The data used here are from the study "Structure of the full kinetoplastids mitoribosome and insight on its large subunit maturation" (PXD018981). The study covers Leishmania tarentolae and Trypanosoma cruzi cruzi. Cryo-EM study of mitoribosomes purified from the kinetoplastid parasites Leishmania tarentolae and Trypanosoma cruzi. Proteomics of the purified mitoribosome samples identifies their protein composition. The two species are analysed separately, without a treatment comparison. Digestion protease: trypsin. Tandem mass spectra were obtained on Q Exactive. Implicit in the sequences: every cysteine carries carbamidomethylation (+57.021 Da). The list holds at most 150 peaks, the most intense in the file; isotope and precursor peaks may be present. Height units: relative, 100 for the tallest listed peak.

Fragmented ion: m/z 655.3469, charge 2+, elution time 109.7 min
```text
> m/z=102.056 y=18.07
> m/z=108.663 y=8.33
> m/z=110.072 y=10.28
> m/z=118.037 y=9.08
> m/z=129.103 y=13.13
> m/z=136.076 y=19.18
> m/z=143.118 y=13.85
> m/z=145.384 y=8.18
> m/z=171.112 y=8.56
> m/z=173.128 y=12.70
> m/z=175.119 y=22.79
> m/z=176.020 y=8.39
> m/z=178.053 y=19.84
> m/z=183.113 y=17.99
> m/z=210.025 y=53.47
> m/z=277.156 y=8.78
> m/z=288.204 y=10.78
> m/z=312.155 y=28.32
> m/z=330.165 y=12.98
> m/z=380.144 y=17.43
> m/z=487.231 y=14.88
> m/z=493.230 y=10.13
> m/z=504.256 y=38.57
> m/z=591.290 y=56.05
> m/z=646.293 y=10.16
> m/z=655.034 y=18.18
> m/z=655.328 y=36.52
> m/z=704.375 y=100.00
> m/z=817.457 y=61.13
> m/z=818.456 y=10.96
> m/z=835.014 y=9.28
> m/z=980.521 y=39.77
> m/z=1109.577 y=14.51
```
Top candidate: LSEYLLSPMTR, probability 99%
Modified residues: none | Chemical formula: C58H96N14O18S | Calculated mass: 1308.6748 Da | Mass error: +3.4 ppm | Explained intensity: 66% | Cleavages seen: 6 of 10 | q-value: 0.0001 | Species: Trypanosoma cruzi
Fragment matches:
y1 175.119
y4 504.256
y5 591.290
y6 704.375
y7 817.457
y8 980.521
b3 330.165
b4 493.230
y4-NH3 487.231
b2-H2O 183.113
b3-H2O 312.155
a2 173.128
int YL 277.156
int SEY 380.144
Imm-E 102.056
Imm-Y 136.076
y7 isotope 818.456